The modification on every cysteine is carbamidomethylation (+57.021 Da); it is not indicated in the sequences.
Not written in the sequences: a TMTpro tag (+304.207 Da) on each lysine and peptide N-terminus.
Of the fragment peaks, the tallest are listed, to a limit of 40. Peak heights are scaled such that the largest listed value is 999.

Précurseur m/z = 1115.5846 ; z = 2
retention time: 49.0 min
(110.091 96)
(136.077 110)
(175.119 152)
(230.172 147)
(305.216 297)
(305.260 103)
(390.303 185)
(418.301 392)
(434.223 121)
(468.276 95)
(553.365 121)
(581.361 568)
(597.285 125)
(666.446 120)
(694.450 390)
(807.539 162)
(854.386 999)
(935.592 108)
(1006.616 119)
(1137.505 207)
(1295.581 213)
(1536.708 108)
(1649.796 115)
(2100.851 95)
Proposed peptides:
- LYILQASPADAGEYVCR 99%
Modifications: only the fixed ones; Chemical formula: C93[13C]7H157N23[15N]2O30S; Mass error: +5.5 ppm; Explained intensity: 90%; Bonds covered: 11 of 16; Protein's organism: Mus musculus; Precursor neutral mass: 2229.155 Da; Order not fixed by the main ion series: P8-D10, A11-E13, V15-C16
Peaks accounted for:
y7 854.386
b2 581.361
b1 418.301
b3 694.450
cleaved tag 305.216
y12 1295.581
y10 1137.505
a1 390.303
b4 807.539
y1 175.119
y4 597.285
y3 434.223
a2 553.365
a3 666.446
b6 1006.616
y15 1649.796
immonium Y 136.077
y14 1536.708
b5 935.592

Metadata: Source species: Mus musculus. Sample conditions: material: medial prefrontal cortex. Proteolysis was carried out with trypsin. Instrument used: Orbitrap Fusion Lumos.